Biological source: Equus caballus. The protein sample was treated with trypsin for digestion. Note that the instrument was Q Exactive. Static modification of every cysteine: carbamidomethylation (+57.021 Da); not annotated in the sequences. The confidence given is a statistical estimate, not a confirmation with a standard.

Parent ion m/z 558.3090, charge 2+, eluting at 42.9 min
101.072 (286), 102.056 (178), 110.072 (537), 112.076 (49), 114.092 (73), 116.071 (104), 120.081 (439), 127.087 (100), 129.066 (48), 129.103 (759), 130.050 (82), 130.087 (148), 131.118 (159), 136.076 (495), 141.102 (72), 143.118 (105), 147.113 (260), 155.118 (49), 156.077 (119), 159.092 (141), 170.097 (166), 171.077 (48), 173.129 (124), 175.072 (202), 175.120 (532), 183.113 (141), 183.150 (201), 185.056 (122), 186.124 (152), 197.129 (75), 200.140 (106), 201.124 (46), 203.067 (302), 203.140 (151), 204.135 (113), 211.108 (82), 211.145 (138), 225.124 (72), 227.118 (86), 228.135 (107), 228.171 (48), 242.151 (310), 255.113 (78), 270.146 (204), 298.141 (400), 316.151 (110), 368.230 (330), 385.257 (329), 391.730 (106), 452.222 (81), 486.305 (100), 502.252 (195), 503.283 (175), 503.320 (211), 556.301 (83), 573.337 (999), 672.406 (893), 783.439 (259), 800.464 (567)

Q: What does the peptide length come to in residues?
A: 10 residues in total.

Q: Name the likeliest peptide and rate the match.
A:
#1 DSLQVSTPLR | confident

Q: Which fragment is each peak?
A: y1+ (175.120), y3+ (385.257), y4+ (486.305), y5+ (573.337), y6+ (672.406), y7+ (800.464), b2+ (203.067), b3+ (316.151), y3-NH3+ (368.230), y7-NH3+ (783.439), y7-H2O++ (391.730), b2-H2O+ (185.056), b3-H2O+ (298.141), a2+ (175.072), internal SL-CO (173.129), internal SL-H2O (183.113), internal PL-CO (183.150), internal QV-CO (200.140), internal SL (201.124), internal PL (211.145), internal QV (228.135), internal LQ (242.151), imm. Q (101.072)

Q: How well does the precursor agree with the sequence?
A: Calculation gives m/z 558.3064, hence an error of +4.7 ppm.

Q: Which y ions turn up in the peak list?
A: y1, y3, y4, y5, y6 and y7.